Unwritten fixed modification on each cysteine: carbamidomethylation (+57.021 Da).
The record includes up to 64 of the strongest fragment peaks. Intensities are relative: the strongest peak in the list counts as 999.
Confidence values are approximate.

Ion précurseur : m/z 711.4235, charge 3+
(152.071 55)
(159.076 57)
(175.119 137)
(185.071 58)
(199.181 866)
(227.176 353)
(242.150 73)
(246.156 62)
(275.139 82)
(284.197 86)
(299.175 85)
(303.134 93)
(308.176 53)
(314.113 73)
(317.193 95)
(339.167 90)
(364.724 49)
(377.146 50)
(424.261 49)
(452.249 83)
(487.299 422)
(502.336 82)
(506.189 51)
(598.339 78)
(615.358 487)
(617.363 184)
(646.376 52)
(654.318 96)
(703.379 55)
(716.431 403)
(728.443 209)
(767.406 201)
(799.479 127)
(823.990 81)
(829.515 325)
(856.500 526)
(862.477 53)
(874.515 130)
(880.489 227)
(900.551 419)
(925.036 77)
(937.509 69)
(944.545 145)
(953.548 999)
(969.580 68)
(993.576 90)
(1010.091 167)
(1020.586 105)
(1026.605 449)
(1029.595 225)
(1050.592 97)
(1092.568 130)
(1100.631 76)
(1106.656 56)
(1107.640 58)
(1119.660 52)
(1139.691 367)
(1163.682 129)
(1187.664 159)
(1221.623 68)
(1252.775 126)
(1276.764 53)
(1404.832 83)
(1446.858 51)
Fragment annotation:
y1 +R	175.119
y2 +A	246.156
y3 +A	317.193
y5 +GL	487.299
y6 +Q	615.358
y7 +I	728.443
y7++	364.724
y8 +A	799.479
y9 +G	856.500
y10 +I	969.580
y11 +G	1026.605
y12 +I	1139.691
y13 +I	1252.775
y15 +GH	1446.858
y17++ +SL	823.990
y18++ +T	874.515
y19++ +T	925.036
y20++ +G	953.548
y21++ +L	1010.091
b2 +LL	227.176
b3 +G	284.197
b9	880.489
b10 +I	993.576
b11 +I	1106.656
b12 +G	1163.682
b13 +I	1276.764
b15 +GA	1404.832
y20-H2O++	944.545
b9-H2O	862.477
a2	199.181
int(GT)	159.076
int(IQ)	242.150
First choice: LLGTTSLGHIIGIGAIQGLAAR - 0.99
Chemical formula: C95H166N28O27 | Precursor error: +0.4 ppm | Matched intensity: 65% | Neutral mass: 2131.249 Da | Termini: one end was not made by the enzyme | Stretches of unproven order: S6-L7, G8-H9, G18-L19

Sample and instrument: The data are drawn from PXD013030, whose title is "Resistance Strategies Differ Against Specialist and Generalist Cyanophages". Experimental condition: organism: Synechococcus; treatment: cyanophage infection. The digest was prepared with trypsin. Instrument and fragmentation method: Q Exactive, HCD.